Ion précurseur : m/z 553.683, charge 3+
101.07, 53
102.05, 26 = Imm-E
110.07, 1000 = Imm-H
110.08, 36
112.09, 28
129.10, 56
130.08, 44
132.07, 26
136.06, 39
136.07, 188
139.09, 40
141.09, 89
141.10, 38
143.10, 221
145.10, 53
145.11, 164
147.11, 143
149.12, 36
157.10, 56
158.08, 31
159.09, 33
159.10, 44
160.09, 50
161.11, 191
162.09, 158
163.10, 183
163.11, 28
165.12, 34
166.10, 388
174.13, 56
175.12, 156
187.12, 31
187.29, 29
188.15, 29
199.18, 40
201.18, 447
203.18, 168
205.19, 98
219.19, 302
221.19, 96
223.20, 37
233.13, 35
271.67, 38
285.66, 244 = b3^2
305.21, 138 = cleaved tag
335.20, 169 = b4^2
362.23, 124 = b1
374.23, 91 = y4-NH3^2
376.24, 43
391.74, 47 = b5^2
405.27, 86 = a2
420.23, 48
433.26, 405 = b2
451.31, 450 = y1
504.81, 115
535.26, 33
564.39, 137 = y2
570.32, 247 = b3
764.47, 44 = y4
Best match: [+304.2054]-GAHVLIEALK[+304.2054]
Match probability: 0.99
PTMs: an iTRAQ 8-plex tag on the N-terminus and an iTRAQ 8-plex tag on K10
Chemical formula: C62[13C]14H131N19[15N]2O19
Monoisotopic mass: 1658.0340 Da
Intensity explained: 43%
Cleavages seen: 8 of 9
Precursor neutral mass: 1658.027 Da

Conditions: The sample analysed here came from Drosophila melanogaster. Male reproductive systems (testis, accessory gland, ejaculatory duct and bulb) dissected; proteins extracted, digested, iTRAQ-labelled, phosphopeptides enriched with TiO2; LC-MS/MS on Q Exactive HF. Proteolytic enzyme: trypsin. How were the spectra acquired? On Q Exactive HF, using HCD.